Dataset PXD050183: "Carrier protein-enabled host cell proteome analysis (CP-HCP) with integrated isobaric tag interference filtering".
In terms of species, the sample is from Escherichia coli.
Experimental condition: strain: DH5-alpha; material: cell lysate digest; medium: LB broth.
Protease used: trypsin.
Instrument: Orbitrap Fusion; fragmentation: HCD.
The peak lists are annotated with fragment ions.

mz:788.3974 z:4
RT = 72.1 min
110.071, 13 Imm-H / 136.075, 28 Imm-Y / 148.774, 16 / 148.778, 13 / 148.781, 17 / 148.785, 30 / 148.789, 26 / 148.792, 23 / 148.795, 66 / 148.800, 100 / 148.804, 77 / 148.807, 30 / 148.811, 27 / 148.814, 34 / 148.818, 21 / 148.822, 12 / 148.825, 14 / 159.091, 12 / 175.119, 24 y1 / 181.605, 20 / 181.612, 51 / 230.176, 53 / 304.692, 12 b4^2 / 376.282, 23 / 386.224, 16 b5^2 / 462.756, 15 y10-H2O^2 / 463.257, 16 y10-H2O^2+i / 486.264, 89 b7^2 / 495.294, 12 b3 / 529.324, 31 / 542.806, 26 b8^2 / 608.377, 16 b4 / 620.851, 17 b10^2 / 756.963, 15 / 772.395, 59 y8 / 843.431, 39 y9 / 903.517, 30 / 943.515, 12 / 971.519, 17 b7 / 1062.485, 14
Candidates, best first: {"(+229.16)-GAHIYAEIVGYGATSDGADMVAPSGEGAVR": "90%"}
PTMs: a TMT 6/10/11-plex tag on the N-terminus
Elemental formula: C133[13C]4H213N36[15N]O46S
Calculated mass: 3149.5291 Da
Precursor mass error: +10.0 ppm
Protein match: 3-oxoacyl-[acyl-carrier-protein] synthase 1 (fabB, P0A953)
Species: Escherichia coli
Neutral mass: 3149.560 Da